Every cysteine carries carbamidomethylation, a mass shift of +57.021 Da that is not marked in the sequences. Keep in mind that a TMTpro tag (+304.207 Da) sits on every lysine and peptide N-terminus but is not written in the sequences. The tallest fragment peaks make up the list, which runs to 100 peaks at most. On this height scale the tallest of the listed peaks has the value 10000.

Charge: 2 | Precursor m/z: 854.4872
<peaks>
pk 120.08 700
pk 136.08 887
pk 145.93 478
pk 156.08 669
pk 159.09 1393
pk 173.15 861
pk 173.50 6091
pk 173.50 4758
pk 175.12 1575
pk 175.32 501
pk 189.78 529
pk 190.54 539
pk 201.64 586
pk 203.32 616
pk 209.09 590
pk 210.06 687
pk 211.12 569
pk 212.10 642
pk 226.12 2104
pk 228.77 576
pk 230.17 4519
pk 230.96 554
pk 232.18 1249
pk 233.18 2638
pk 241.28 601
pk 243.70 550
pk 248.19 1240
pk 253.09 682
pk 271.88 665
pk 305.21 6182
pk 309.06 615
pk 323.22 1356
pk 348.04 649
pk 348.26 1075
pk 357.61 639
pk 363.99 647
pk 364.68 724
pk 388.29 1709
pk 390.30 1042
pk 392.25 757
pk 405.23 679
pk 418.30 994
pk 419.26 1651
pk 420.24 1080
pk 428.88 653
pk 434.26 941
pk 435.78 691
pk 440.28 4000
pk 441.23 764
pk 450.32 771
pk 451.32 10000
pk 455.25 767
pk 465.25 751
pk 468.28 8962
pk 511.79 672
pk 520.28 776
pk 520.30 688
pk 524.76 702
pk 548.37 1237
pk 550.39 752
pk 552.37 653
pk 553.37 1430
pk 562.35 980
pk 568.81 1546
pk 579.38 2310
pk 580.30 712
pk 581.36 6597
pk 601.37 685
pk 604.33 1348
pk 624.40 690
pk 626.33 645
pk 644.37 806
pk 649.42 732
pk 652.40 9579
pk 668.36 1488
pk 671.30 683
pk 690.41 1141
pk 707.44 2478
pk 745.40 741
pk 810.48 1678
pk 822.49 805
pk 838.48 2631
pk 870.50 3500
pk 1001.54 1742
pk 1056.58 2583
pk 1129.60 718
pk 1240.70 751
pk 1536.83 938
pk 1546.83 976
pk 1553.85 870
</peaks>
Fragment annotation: 451.32 [y1 +K], 579.38 [y2 +Q], 707.44 [y3 +Q], 870.50 [y4 +Y], 1056.58 [y5 +W], 1240.70 [y7 +LA], 468.28 [b1 +Y], 581.36 [b2 +L], 652.40 [b3 +A], 838.48 [b4 +W], 1001.54 [b5 +Y], 1129.60 [b6 +Q], 562.35 [y2-NH3], 690.41 [y3-NH3], 520.28 [y5-NH3++], 440.28 [a1], 553.37 [a2], 624.40 [a3], 810.48 [a4], 136.08 [immonium Y], 159.09 [immonium W], 305.21 [whole tag]
Best hit: YLAWYQQK
Estimated probability: 0.80
Also possible: YIAWYQQK [0.15]
These differ only by I and L, which have the same mass.
Measured neutral mass: 1706.960 Da

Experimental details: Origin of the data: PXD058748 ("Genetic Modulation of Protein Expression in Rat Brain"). The biological source of the sample is Rattus norvegicus. Experimental condition: material: whole brain. Proteolysis was carried out with trypsin. Recorded with HCD fragmentation (instrument: Orbitrap Fusion).